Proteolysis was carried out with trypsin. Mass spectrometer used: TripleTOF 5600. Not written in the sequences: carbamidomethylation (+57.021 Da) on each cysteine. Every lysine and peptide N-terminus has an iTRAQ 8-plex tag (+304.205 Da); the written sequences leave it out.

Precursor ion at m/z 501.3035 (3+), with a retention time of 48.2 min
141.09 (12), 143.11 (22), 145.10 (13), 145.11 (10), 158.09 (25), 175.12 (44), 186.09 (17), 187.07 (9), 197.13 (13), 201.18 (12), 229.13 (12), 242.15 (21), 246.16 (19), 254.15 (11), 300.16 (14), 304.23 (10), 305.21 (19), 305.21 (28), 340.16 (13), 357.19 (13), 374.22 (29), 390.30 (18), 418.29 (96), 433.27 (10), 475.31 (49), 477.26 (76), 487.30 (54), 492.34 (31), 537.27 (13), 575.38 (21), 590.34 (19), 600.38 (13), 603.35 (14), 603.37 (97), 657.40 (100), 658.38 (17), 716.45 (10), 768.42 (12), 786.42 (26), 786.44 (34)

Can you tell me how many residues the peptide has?
It has 11 residues.

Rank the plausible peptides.
1. LGQLEGLLQAR, probability 99%

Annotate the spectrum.
y6: 657.40
b3: 603.37
b1: 418.29
y4: 487.30
b2: 475.31
y1: 175.12
y7: 786.44
y3: 374.22
y1-NH3: 158.09
a3: 575.38
internal QL: 242.15
intact tag: 305.21
y2: 246.16
a1: 390.30
internal LEG: 300.16
y3-NH3: 357.19
y5: 600.38
y7-H2O: 768.42
y2-NH3: 229.13
b4: 716.45
internal EG: 187.07

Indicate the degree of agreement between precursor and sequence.
The m/z should be 501.3050 in theory, so the error is -2.9 ppm.

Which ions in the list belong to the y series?
y1, y2, y3, y4, y5, y6 and y7.